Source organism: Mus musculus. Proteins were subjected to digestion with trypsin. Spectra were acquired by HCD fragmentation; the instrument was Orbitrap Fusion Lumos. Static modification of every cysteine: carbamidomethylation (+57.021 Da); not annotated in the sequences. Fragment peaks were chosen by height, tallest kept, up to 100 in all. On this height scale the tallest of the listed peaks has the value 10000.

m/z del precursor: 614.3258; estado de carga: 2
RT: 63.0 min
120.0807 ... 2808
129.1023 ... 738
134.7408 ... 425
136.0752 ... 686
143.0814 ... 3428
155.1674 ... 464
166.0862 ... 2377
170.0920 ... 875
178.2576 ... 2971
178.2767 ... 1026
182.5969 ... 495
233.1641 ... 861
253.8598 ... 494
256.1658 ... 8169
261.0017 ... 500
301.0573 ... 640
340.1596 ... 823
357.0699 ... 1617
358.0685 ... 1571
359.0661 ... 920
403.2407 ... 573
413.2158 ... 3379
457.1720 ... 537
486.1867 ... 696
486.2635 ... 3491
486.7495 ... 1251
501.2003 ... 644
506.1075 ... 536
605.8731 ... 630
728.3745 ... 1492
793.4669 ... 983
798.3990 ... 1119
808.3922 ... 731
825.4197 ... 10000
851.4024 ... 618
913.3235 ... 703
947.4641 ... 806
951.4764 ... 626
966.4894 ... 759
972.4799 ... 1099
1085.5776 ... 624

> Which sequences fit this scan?
1. [+43.0058]-VLFPGNAPQNK, probability 85%

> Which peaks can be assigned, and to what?
imm. F	120.0807
y1-H2O	129.1023
b1	143.0814
b2	256.1658
int. PQN	340.1596
b3	403.2407
y8++	413.2158
y4	486.2635
y9++	486.7495
y7	728.3745
y8-NH3	808.3922
y8	825.4197
y9	972.4799
y10	1085.5776

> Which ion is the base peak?
You are looking at y8 at m/z 825.4197, which corresponds to the last 8 residues (PGNAPQNK), charge 1+.